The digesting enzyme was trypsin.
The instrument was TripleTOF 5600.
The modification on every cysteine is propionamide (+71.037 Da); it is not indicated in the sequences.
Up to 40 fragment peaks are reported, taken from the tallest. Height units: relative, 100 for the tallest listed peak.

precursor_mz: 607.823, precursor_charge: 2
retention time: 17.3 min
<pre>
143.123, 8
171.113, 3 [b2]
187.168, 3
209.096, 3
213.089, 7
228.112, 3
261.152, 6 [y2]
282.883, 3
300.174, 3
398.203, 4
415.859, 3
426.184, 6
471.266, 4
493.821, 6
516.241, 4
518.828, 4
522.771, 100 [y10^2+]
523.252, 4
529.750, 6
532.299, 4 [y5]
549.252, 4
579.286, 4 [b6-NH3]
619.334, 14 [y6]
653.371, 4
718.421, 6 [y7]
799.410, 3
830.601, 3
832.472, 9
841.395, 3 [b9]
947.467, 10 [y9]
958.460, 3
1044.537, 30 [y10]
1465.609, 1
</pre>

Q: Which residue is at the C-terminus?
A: K = lysine.

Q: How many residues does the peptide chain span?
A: The peptide is 12 residues long.

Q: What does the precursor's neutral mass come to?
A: Result 1213.631 Da; calc: (m/z − 1.00728) × 2.

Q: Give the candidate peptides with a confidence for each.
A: GLPDNVSASLNK, 99%

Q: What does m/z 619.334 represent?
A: The annotation at m/z 619.334 is y6, which stands for the last 6 residues (SASLNK), charge 1+.

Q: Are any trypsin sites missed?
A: No.